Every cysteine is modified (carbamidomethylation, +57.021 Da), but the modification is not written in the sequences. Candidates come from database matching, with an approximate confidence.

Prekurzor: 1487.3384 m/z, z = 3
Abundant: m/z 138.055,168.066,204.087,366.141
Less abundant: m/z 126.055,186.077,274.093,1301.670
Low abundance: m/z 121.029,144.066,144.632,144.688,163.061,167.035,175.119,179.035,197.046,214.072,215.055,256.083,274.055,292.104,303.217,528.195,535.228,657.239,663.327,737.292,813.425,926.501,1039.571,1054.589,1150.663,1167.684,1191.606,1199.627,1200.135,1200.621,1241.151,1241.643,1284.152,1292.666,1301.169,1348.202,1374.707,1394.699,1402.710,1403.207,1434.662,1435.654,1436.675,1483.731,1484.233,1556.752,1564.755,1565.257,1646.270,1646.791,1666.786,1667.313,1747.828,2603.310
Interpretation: KIESINQQLLPLGNISDNMDR plus an N-glycan near 2061 Da; its composition is open, taking the precursor as the M+1 isotope peak
Confidence in the match: 90%
Observed mass: 4458.993 Da
Matched peaks:
- HexNAc fragment oxonium, 138.06
- HexNAc fragment oxonium, 144.07
- HexNAc-2H2O oxonium, 168.07
- y1, 175.12
- HexNAc-H2O oxonium, 186.08
- HexNAc oxonium, 204.09
- HexHexNAc oxonium, 366.14
- Hex2HexNAc oxonium, 528.20
- y4, 535.23
- y6, 737.29
- b9, 1054.59
- b10-17, 1150.66
- b10, 1167.68
- Y0^2+, 1199.63
- Y0^2+ isotope, 1200.14
- Y1^2+, 1301.17
- Y1^2+ isotope, 1301.67
- Y2^2+, 1402.71
- Y2^2+ isotope, 1403.21
- Y3^2+, 1483.73
- Y3^2+ isotope, 1484.23
- Y4^2+, 1564.76
- Y4^2+ isotope, 1565.26

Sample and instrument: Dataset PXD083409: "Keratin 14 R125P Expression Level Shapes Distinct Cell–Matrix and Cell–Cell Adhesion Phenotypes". The origin of the sample is Homo sapiens. The sample: material: integrin adhesion complexes from keratinocytes; time: 72 h culture; extract: DTBP-crosslinked integrin adhesion complex isolation, in-gel trypsin digestion. Cleavage enzyme: trypsin. What were the spectra measured on? Q Exactive HF.